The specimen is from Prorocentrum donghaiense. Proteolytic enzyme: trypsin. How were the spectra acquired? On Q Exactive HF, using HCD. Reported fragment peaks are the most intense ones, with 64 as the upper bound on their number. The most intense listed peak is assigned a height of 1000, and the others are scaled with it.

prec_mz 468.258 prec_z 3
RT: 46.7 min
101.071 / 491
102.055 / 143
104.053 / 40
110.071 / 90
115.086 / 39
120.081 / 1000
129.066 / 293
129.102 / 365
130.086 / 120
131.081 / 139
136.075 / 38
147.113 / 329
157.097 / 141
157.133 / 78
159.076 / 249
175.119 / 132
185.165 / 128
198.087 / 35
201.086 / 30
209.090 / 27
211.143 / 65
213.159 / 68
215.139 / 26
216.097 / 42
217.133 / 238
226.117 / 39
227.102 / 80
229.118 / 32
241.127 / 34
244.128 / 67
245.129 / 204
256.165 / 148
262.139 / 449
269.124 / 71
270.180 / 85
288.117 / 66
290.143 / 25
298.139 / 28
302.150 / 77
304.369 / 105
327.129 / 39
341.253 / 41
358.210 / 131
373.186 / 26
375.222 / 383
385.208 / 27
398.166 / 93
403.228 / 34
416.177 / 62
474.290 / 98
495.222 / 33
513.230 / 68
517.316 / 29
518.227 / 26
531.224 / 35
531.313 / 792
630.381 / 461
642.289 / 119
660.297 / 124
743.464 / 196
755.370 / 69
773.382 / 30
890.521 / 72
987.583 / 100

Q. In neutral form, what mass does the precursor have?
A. The neutral mass is 1401.752 Da, from (m/z − 1.00728) × 3.

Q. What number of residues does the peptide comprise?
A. Its length is 14 residues.

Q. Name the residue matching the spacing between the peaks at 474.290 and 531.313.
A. The residue matching the gap of 57.023 is glycine (G), residue mass 57.021.

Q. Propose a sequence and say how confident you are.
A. GASAEPFLVGVLDK
How sure: almost certain

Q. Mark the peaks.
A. y1 at 147.113; y2 at 262.139; y3 at 375.222; y4 at 474.290; y5 at 531.313; y6 at 630.381; y7 at 743.464; y9 at 987.583; b2 at 129.066; b3 at 216.097; b5 at 416.177; b6 at 513.230; b7 at 660.297; b8 at 773.382; y1-18 at 129.102; y1-17 at 130.086; y2-18 at 244.128; b3-18 at 198.087; b4-18 at 269.124; b5-18 at 398.166; b6-18 at 495.222; b7-18 at 642.289; b8-18 at 755.370; a2 at 101.071; internal AS-28 at 131.081; internal VG at 157.097; internal AS at 159.076; internal LV-28 at 185.165; internal AE at 201.086; internal EP-18 at 209.090; internal LV at 213.159; internal PF-28 at 217.133; internal EP at 227.102; internal LD at 229.118; internal PF at 245.129; internal VGV at 256.165; internal LVG at 270.180; internal SAE at 288.117; internal AEP at 298.139; internal PFL at 358.210; internal GVLD at 385.208; immonium E at 102.055; immonium F at 120.081

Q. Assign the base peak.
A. m/z 120.081 represents immonium F, namely the immonium ion of phenylalanine.

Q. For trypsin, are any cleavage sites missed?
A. Missed cleavages: none.